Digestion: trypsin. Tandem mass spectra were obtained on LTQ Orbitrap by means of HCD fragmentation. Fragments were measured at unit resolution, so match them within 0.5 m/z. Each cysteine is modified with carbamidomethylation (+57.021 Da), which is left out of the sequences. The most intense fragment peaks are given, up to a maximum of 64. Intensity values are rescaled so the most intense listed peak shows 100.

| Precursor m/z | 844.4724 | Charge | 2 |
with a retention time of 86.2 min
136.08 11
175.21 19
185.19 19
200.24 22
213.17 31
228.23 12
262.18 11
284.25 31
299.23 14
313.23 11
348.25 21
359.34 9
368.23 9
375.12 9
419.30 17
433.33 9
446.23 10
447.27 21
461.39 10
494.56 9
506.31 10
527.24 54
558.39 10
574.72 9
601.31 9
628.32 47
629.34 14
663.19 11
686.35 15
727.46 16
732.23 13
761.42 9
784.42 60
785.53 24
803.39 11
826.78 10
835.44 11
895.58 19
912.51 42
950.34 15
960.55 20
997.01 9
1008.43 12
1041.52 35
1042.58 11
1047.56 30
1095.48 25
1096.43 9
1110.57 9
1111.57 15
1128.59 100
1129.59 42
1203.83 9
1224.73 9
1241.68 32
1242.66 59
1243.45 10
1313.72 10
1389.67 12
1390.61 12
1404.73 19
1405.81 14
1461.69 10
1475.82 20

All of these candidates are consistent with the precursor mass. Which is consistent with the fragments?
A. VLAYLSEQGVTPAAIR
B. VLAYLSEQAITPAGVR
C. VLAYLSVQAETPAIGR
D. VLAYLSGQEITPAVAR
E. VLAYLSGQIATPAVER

A: VLAYLSEQGVTPAAIR. Count the b and y ions that match: 15 for A, 11 for B, 9 for C, 10 for D and 9 for E.

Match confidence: 99%
Labelled peaks:
mz,ion
1128.59,y11
784.42,y8
527.24,y5
628.32,y6
912.51,y9
1129.59,y11 M+1
1041.52,y10
1241.68,y12
213.17,b2
284.25,b3
785.53,y8 M+1
447.27,b4
1475.82,y14
175.21,y1
1404.73,y13
185.19,a2
419.30,a4
727.46,y7
1111.57,y11-NH3
1405.81,y13 M+1
136.08,imm Y
835.44,p-H2O++
1110.57,y11-H2O
359.34,y3